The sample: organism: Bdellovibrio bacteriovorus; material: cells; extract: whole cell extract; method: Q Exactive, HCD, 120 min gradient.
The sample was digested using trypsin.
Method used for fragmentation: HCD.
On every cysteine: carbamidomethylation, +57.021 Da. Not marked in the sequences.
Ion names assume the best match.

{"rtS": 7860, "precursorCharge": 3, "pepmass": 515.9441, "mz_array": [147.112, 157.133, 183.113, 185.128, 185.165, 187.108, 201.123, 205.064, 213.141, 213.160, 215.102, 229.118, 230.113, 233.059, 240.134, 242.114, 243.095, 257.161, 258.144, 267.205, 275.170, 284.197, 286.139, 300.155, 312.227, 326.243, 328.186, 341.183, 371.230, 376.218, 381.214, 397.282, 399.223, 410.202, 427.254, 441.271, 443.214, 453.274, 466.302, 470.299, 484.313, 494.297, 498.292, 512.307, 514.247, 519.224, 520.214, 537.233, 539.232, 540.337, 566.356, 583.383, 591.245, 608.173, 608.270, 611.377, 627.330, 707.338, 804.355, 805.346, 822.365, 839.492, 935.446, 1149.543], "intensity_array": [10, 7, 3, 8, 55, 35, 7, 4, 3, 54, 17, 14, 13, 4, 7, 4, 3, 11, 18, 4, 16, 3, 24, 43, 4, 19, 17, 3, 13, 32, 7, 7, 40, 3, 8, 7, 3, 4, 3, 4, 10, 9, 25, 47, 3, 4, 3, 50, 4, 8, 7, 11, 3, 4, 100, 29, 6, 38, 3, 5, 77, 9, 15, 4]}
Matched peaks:
147.112	y1 +K
537.233	y4 +CTQ[+0.9840]
608.270	y5 +A
707.338	y6 +V
822.365	y7 +D
935.446	y8 +L
1149.543	y10 +DV
213.160	b2 +LV
326.243	b3 +L
397.282	b4 +A
512.307	b5 +D
611.377	b6 +V
839.492	b8 +LD
258.144	y2-H2O
519.224	y4-H2O
591.245	y5-NH3
804.355	y7-H2O
805.346	y7-NH3
494.297	b5-H2O
185.165	a2
484.313	a5
583.383	a6
157.133	internal-LA-CO
185.128	internal-LA
187.108	internal-DV-CO
201.123	internal-LD-CO
215.102	internal-DV
229.118	internal-LD
284.197	internal-VLA
286.139	internal-ADV
300.155	internal-LAD
328.186	internal-DVL
399.223	internal-VLAD
427.254	internal-VLDV
443.214	internal-DVLD
Peptide: LVLADVLDVACTQ[+0.9840]K
Certainty: tentative, 40%
Runners-up: another sequence or form - tentative, 60%